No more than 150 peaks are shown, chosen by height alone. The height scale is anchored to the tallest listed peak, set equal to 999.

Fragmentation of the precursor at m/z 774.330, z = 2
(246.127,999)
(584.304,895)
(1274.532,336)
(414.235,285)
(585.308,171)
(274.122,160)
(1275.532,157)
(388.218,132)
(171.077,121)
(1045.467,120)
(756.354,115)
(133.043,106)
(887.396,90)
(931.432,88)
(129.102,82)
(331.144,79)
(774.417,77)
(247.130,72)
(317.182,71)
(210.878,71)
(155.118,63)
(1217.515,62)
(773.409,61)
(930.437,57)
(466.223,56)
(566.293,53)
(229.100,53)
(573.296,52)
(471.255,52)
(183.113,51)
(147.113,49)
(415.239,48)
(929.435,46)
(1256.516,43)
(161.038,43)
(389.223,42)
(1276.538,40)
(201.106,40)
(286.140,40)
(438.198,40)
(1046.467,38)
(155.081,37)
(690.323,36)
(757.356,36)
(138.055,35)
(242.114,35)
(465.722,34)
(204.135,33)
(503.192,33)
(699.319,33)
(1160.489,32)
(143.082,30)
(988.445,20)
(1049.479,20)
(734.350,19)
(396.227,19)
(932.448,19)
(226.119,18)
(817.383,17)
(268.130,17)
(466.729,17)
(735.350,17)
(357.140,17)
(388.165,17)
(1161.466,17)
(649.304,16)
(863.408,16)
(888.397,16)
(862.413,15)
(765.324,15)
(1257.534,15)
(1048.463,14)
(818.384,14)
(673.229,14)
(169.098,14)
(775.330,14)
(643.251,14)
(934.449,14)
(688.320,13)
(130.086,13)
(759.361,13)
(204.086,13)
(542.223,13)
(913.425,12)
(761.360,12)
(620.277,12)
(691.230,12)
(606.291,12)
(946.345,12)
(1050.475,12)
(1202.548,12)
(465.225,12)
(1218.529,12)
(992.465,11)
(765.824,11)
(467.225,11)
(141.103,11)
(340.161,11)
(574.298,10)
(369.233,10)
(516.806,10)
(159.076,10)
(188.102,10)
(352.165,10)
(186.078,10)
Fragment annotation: 129.102 -> y1-H2O, 130.086 -> y1-NH3, 133.043 -> a1, 143.082 -> internal P[+15.9949]G-CO, 147.113 -> y1, 155.081 -> internal GP, 159.076 -> internal GT, 171.077 -> internal P[+15.9949]G, 204.135 -> y2, 246.127 -> a2, 247.130 -> a2+i, 268.130 -> internal P[+15.9949]GP, 274.122 -> b2, 317.182 -> y3, 331.144 -> b3, 388.165 -> b4, 396.227 -> y4-H2O, 414.235 -> y4, 415.239 -> y4+i, 438.198 -> internal P[+15.9949]GPP[+15.9949]G, 471.255 -> y5, 503.192 -> b5, 584.304 -> y6, 585.308 -> y6+i, 643.251 -> b7-H2O, 756.354 -> y8, 757.356 -> y8+i, 765.324 -> precursor-H2O(2+), 765.824 -> precursor-H2O(2+)+i, 887.396 -> y9, 888.397 -> y9+i, 946.345 -> b10-H2O, 988.445 -> y10, 1045.467 -> y11, 1046.467 -> y11+i, 1160.489 -> y12, 1217.515 -> y13, 1256.516 -> y14-H2O, 1274.532 -> y14, 1275.532 -> y14+i, 1276.538 -> y14+2i
What it could be:
* C[+57.0215]IGGDGTMGDP[+15.9949]GPP[+15.9949]GK, probability 0.90
Modifications: carbamidomethylation on C1, oxidation on P11 and oxidation on P14; Explained intensity: 72%; Backbone bonds with an ion: 13 of 15; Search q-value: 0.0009; Protein's organism: Homo sapiens; Observed mass: 1546.645 Da; Order taken from the database: C1-I2, G9-D10

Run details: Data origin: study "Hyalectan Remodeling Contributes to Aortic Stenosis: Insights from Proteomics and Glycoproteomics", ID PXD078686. Taxonomy: Homo sapiens. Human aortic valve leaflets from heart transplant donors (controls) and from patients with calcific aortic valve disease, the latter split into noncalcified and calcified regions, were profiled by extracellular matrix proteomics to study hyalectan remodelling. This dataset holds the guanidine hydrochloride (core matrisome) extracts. Recorded for this sample: material: aortic valve leaflet; extract: 4 M guanidine hydrochloride extract (core matrisome), deglycosylated. Enzymatic digestion was performed using trypsin. The instrument was Q Exactive HF, and the fragmentation method was HCD.